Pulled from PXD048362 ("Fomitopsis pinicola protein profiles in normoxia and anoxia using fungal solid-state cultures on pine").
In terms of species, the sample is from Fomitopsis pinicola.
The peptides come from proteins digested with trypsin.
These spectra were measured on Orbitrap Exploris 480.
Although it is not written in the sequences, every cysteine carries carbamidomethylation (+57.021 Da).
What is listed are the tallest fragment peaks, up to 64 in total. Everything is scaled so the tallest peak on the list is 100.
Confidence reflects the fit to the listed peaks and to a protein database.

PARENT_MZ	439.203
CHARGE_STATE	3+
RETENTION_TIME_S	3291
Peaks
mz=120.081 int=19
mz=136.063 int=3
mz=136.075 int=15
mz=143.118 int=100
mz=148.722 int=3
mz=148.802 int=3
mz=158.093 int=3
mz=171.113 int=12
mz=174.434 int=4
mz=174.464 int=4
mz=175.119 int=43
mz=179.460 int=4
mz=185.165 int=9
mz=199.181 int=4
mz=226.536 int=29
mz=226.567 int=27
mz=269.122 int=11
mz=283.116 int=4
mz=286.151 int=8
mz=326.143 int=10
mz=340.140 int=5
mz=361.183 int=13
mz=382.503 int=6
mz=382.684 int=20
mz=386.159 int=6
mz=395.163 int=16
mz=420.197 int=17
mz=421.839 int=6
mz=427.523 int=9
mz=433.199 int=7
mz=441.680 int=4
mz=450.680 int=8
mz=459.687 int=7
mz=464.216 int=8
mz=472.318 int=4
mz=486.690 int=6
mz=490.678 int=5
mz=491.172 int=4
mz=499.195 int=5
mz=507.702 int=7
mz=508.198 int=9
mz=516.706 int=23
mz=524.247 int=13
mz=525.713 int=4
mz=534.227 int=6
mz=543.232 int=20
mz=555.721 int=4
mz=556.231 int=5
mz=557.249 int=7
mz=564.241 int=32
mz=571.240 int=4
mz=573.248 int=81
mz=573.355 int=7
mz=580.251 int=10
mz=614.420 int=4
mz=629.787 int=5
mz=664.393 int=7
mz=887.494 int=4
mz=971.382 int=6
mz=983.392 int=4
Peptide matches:
1) GLLNEGGLYGER with a calcium ion in place of two protons (+37.947 Da) (unlocalised): 90%
Protein match: beta-galactosidase (FOMPIDRAFT_1152995, S8EYH2)
Protein positions: 862-873
Identified fragments: 175.119 y1 +R, 361.183 y3 +GE, 524.247 y4 +Y, 459.687 y8(2+), 516.706 y9(2+) +N, 573.248 y10(2+) +L, 382.503 y10(3+), 629.787 y11(2+) +L, 420.197 y11(3+), 171.113 b2 +GL, 158.093 y1-NH3, 286.151 y2-H2O, 450.680 y8-H2O(2+), 507.702 y9-H2O(2+), 508.198 y9-NH3(2+), 564.241 y10-H2O(2+), 143.118 a2, 433.199 precursor-H2O(3+), 136.075 immonium Y